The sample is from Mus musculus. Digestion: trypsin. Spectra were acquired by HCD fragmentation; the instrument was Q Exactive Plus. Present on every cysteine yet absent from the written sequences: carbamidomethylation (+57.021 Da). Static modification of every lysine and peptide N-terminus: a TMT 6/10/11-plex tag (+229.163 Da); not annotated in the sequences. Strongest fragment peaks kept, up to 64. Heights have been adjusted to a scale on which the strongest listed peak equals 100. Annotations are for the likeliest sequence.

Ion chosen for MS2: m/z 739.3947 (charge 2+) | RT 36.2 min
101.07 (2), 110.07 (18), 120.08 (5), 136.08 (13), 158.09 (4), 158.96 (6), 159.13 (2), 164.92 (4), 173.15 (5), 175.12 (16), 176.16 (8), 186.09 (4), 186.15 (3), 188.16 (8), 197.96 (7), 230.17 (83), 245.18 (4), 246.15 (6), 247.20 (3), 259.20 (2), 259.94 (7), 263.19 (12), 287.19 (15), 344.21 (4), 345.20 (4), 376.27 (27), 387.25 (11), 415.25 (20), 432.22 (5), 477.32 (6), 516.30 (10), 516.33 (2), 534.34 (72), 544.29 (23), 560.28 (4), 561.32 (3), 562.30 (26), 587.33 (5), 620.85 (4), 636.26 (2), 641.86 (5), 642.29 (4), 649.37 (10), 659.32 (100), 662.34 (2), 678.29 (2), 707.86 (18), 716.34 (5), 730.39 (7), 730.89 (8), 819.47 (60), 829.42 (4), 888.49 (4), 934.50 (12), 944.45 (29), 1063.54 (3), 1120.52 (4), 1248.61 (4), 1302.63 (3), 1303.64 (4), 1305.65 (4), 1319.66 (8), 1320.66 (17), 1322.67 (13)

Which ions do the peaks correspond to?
{"b4": 659.32, "cleaved tag": 230.17, "y3": 534.34, "y6": 819.47, "b7": 944.45, "y1": 376.27, "b3": 544.29, "b2": 415.25, "b1": 287.19, "y7": 934.50, "a2": 387.25, "a3": 516.30, "y4": 649.37, "p-NH3²⁺": 730.89, "p-H2O²⁺": 730.39, "y2": 477.32, "b5": 716.34, "b6": 829.42, "b4-NH3": 642.29, "y8": 1063.54, "y3-H2O": 516.33, "immonium Q": 101.07, "a1": 259.20}

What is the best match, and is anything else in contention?
1. GQEN(+0.98)GLDGTK [0.99]

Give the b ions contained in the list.
b1, b2, b3, b4, b5, b6 and b7.

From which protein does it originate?
Ubiquitin-associated protein 2-like (Ubap2l, Q80X50), residues 152 to 161; it is shared, with other genes numbering 1.